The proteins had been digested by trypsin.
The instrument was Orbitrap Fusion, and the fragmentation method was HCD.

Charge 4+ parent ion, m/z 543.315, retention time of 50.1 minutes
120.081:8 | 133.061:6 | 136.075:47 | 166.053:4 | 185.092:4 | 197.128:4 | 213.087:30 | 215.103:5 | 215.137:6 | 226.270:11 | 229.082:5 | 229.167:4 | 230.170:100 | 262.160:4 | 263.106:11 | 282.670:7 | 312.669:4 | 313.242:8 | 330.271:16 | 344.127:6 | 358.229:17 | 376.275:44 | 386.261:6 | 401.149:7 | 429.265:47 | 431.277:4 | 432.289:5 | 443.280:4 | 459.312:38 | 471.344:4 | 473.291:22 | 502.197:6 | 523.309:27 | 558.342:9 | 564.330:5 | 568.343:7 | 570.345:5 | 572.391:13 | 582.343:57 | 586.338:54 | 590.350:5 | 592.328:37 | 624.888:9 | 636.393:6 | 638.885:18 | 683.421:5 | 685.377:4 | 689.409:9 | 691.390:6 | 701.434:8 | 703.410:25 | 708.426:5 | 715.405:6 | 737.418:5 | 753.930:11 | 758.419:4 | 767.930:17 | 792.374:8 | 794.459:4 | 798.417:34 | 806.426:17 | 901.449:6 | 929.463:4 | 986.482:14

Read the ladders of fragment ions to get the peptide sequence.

Given a precursor m/z of 543.315 and a charge of 4+, the neutral mass equals 2169.231 Da.

y series, C-terminal residue first, counted from water plus a proton (19.018):
y1 376.275: +357.257 = K(+229.16)
y2 523.309: +147.034 = M(+15.99)
y3 636.393: +113.084 = L/I
Going from the last y ion to the whole peptide (MH+): 1533.85 = an unread stretch

Beginning at a proton (1.007), read the b ions from the N-terminus:
b1 358.229: +357.222 = Q with the terminal +229.16
b2 429.265: +71.036 = A
b3 592.328: +163.063 = Y
b4 691.390: +99.062 = V
b5 806.426: +115.036 = D

Across the two ladders, b 806.426 to the complement of y 636.393: 728.43 = an unread stretch

The steps fix (+229.16)-QAYVD{728.43}LM(+15.99)K(+229.16), where a mass stands for residues that they leave open. L is written for L/I.

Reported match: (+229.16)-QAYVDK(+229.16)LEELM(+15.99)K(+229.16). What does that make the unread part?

The gap of 728.43 is K(+229.16)LEE, calculated 728.427.
The whole peptide comes to 2169.232 Da, against 2169.231 measured.

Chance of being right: 0.99
Fragment ions: imm. Y 136.075 | cleaved tag 230.170 | y2 2+ 262.160 | b1 358.229 | y1 376.275 | b2 429.265 | y2-CH4SO 459.312 | y2 523.309 | a3 564.330 | y3-CH4SO 572.391 | b6 2+ 582.343 | b3 592.328 | y3 636.393 | b7 2+ 638.885 | b4 691.390 | y4-CH4SO 701.434 | b8 2+ 703.410 | b9 2+ 767.930 | b5 806.426